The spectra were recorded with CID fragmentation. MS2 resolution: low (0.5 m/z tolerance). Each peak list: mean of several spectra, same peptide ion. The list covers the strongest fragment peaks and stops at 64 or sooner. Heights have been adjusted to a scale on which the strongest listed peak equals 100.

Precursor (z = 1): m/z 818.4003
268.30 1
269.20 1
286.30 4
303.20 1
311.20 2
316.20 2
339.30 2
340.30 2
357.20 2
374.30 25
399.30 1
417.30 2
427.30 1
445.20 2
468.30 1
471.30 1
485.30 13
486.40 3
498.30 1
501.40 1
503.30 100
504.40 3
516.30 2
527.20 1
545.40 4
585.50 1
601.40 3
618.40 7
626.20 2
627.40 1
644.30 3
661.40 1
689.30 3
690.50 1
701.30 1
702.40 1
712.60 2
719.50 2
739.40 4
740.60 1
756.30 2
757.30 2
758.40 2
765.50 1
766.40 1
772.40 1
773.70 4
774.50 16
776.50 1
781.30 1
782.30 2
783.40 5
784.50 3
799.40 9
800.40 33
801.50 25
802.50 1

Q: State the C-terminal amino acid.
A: Arginine (R).

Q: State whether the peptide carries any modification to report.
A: Negative.

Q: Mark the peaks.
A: y3 +AQR at 374.30 | y4 +E at 503.30 | y4-H2O at 485.30 | p-H2O at 800.40 | y4-H2O isotope at 486.40 | y4 isotope at 504.40

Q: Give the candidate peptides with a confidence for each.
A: VTDEAQR
Certainty: firm
Also possible: none found

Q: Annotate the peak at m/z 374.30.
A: m/z 374.30 is y3: the last 3 residues (AQR), charge 1+.

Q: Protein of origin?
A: Periplasmic oligopeptide-binding protein OppA (oppA, P23843), residues 482 to 488.